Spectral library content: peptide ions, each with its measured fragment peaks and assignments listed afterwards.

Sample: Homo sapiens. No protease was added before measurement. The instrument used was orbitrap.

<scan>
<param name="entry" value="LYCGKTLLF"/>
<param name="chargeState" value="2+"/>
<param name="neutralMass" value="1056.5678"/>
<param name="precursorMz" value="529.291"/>
<MZ>120.081 129.103 132.102 136.076 159.092 165.055 166.087 182.082 187.145 197.165 199.181 207.113 215.140 217.083 227.176 235.108 235.145 249.161 259.123 267.081 277.155 279.171 289.134 303.146 328.145 328.224 354.160 371.241 372.171 390.181 402.217 446.327 452.198 457.260 475.269 485.255 503.266 513.343 517.225 535.237 553.245 571.333 587.833 588.349 598.339 616.350 630.165 630.311 638.333 648.319 666.329 669.865 701.375 710.385 751.423 761.406 779.414 781.429 786.471 814.461 936.520 1250.693 1321.721 1485.788</MZ>
<RelativeIntensity>47.5 27.7 2.3 100.0 4.3 2.1 19.7 2.8 3.6 2.4 2.1 2.3 6.4 2.8 1.6 1.6 3.6 33.8 2.1 2.1 4.9 3.1 6.6 1.6 4.4 2.9 3.8 9.4 5.4 9.1 2.2 3.1 2.7 1.7 4.1 9.3 13.4 1.8 2.1 2.1 4.2 1.6 2.7 5.3 3.8 12.0 1.8 1.7 2.5 4.5 7.5 1.9 1.9 2.7 1.8 3.4 4.5 5.7 1.6 2.0 1.8 1.8 6.0 5.9</RelativeIntensity>
<ion>"F immonium" "" "" "Y immonium" "" "" "y1" "" "int(TL-CO)" "" "int(LL-CO)" "" "int(TL)" "" "int(LL)" "" "" "a2" "" "int(YC)" "b2" "y2" "int(CGK)" "" "" "int(TLL)" "" "" "" "int(CGKT)" "" "" "int(YCGK)" "" "" "" "" "" "" "" "" "" "" "" "" "" "" "" "a6" "b6-H2O" "b6" "" "" "" "a7" "b7-H2O" "b7" "y7" "" "" "" "" "" ""</ion>
</scan>
Reliability: very high, 98%

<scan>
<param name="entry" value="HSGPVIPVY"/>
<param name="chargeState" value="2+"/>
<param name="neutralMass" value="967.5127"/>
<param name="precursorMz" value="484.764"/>
<MZ>120.081 123.045 129.103 136.076 147.044 152.083 165.055 166.086 169.134 176.093 178.134 182.082 197.105 197.129 207.088 211.144 215.140 225.099 226.156 234.100 240.135 242.114 243.135 251.151 252.110 254.151 264.110 269.114 279.147 281.151 282.121 293.161 309.157 313.188 323.173 338.184 339.239 341.182 367.235 371.231 378.203 379.173 409.246 426.273 432.237 433.216 436.256 450.247 454.268 460.232 469.231 478.242 518.314 545.320 546.304 563.332 573.316 573.373 575.296 591.327 592.387 645.365 674.360 759.454</MZ>
<RelativeIntensity>3.5 2.4 5.4 19.5 1.9 1.1 18.9 1.3 66.8 1.2 2.0 24.6 2.7 35.0 2.5 1.2 4.9 24.8 2.1 2.8 1.1 3.1 1.8 4.6 1.6 4.9 2.5 1.3 1.2 6.1 8.0 1.5 1.4 6.5 2.7 1.4 1.9 8.0 1.6 1.5 11.3 1.8 1.0 2.5 4.3 1.6 1.6 18.0 5.4 12.2 1.3 61.9 1.5 7.8 4.5 39.9 23.9 1.1 1.2 100.0 1.1 1.5 1.4 3.0</RelativeIntensity>
<ion>"" "" "" "Y immonium" "" "" "" "" "int(PV-CO)" "" "" "y1" "a2" "int(PV)" "b2-H2O" "int(IP)" "" "b2" "" "" "" "int(SGP)" "" "" "" "int(GPV)" "b3-H2O" "" "" "y2" "b3" "" "" "" "" "" "" "int(SGPV)" "int(GPVI)" "" "y3" "b4" "" "" "" "" "" "a5" "" "b5-H2O" "" "b5" "" "" "" "a6" "b6-H2O" "" "" "b6" "" "" "" ""</ion>
</scan>
Reliability: very high, 99%

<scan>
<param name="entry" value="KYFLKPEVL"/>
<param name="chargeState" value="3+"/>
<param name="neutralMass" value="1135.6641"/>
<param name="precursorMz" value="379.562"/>
<MZ>120.081 123.081 129.103 132.102 136.076 137.060 169.087 183.150 191.069 195.114 199.108 209.080 223.096 226.156 227.103 233.166 235.096 244.130 247.145 249.111 249.161 251.090 265.106 273.150 283.146 291.122 291.158 292.166 296.205 309.588 311.140 315.160 317.173 319.118 319.154 321.133 321.170 326.172 331.166 333.169 337.189 343.155 355.198 361.129 361.165 361.203 409.245 421.225 422.205 426.272 439.235 439.299 443.303 454.267 524.325 547.304 552.320 569.347 615.351 680.416 686.425 714.419 791.446 977.584</MZ>
<RelativeIntensity>55.5 19.5 100.0 59.5 51.4 7.3 7.4 16.7 7.5 8.1 12.5 8.2 5.2 5.2 26.2 5.2 5.8 5.2 10.6 4.9 6.0 7.4 4.6 4.6 12.6 11.9 22.8 4.7 4.4 4.4 12.8 4.3 8.4 6.1 12.1 10.6 4.3 18.7 7.6 8.0 4.1 7.0 4.7 10.9 25.2 5.5 4.4 4.9 5.1 5.9 8.9 6.8 5.0 12.8 9.7 6.1 15.4 5.2 4.2 7.2 4.9 4.2 5.0 5.1</RelativeIntensity>
<ion>"F immonium" "" "" "y1" "Y immonium" "" "" "" "" "" "" "" "" "" "" "" "" "" "" "" "" "" "" "" "" "" "" "b2" "" "" "" "" "" "" "" "" "" "int(PEV)" "" "" "int(KPE-H2O)" "" "int(KPE)" "" "" "" "" "b3-H2O" "b3-NH3" "" "b3" "" "" "int(KPEV)" "a4" "" "b4" "" "" "b5" "" "" "" ""</ion>
</scan>
Reliability: very high, 99%

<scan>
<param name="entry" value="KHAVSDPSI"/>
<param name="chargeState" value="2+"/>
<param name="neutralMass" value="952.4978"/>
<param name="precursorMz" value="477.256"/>
<MZ>70.066 72.081 83.696 83.708 83.714 83.726 84.081 86.097 88.076 110.072 115.087 116.071 120.081 129.102 130.769 130.782 130.793 130.805 132.102 136.062 139.051 157.097 167.082 173.128 175.072 182.081 185.092 209.104 210.580 219.134 231.124 261.145 266.161 298.176 300.118 308.172 310.662 316.186 319.666 337.198 389.197 397.712 436.266 495.834 505.288 510.231 523.174 523.299 583.273 592.316 602.305 607.347 620.314 638.325 724.292 725.351 735.380 739.622 804.397 807.399 822.408 841.465 918.103 954.547</MZ>
<RelativeIntensity>99.5 13.4 13.3 14.5 13.0 6.5 22.9 96.3 6.8 13.4 8.5 31.8 7.4 21.1 9.1 8.9 25.6 15.2 69.9 6.5 4.8 9.4 8.5 8.6 4.4 5.9 29.2 9.0 7.2 22.0 19.2 8.9 16.7 14.7 5.0 7.1 5.8 79.2 10.0 12.2 20.9 6.0 26.2 29.7 6.2 26.8 8.6 6.9 4.4 7.7 10.0 4.5 18.2 99.7 4.8 6.5 45.5 4.5 44.8 10.1 72.9 9.3 4.7 100.0</RelativeIntensity>
<ion>"P immonium" "V immonium" "" "" "" "" "K-NH3 immonium" "L/I immonium" "" "H immonium" "" "" "" "" "" "" "" "" "y1" "" "" "int(PS-CO)" "int(PS-H2O)" "" "" "" "int(PS)" "int(HA)" "" "y2" "" "" "b2" "y3-H2O" "int(SDP)" "int(HAV)" "b6-H2O(2+)" "y3" "b6(2+)" "b3" "" "" "b4" "" "b5-H2O" "" "" "b5" "" "" "" "" "b6-H2O" "b6" "" "" "b7" "" "b8-H2O" "y8-H2O" "b8" "" "" ""</ion>
</scan>
Reliability: very high, 99%

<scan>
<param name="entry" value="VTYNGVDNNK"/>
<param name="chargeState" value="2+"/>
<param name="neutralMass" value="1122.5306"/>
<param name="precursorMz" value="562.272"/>
<MZ>128.107 130.087 130.106 136.063 136.076 138.092 147.113 152.057 155.118 157.098 173.129 181.098 183.113 201.124 209.093 216.098 226.119 226.156 230.078 233.093 237.124 243.146 244.094 244.130 247.108 253.167 254.114 257.199 261.157 265.120 271.141 278.115 323.136 335.136 341.146 343.137 346.177 358.173 367.140 375.200 386.168 389.182 438.163 455.190 456.174 472.219 473.199 483.184 490.227 500.212 534.769 544.302 589.295 612.264 629.287 646.317 725.323 726.307 743.335 760.362 906.397 923.425 1007.461 1024.473</MZ>
<RelativeIntensity>27.2 3.9 4.2 5.8 100.0 5.6 6.3 5.2 5.4 3.5 46.9 3.1 10.5 24.7 4.5 4.0 10.4 5.3 5.4 8.1 38.6 3.3 3.6 4.8 3.7 3.4 3.5 66.4 12.3 4.9 5.4 7.4 5.6 8.1 5.2 5.4 4.1 6.4 3.4 20.7 4.0 8.7 7.5 4.0 6.7 3.1 8.4 3.8 36.2 4.7 3.7 6.0 7.3 3.3 4.8 39.9 4.4 6.2 26.7 44.9 11.4 33.4 3.4 10.9</RelativeIntensity>
<ion>"" "y1-NH3" "" "" "Y immonium" "" "y1" "" "" "int(GV)" "a2" "" "b2-H2O" "b2" "" "" "" "" "int(DN)" "" "int(TY-CO)" "y2-H2O" "" "y2-NH3" "int(TY-H2O)" "" "" "" "y2" "int(TY)" "int(NGV)" "int(YN)" "" "int(YNG)" "" "" "b3-H2O" "y3-NH3" "" "y3" "int(NGVD)" "" "" "" "" "y4-H2O" "y4-NH3" "" "y4" "" "" "" "y5" "" "y6-NH3" "y6" "" "" "y7-NH3" "y7" "y8-NH3" "y8" "" "y9"</ion>
</scan>
Reliability: very high, 99%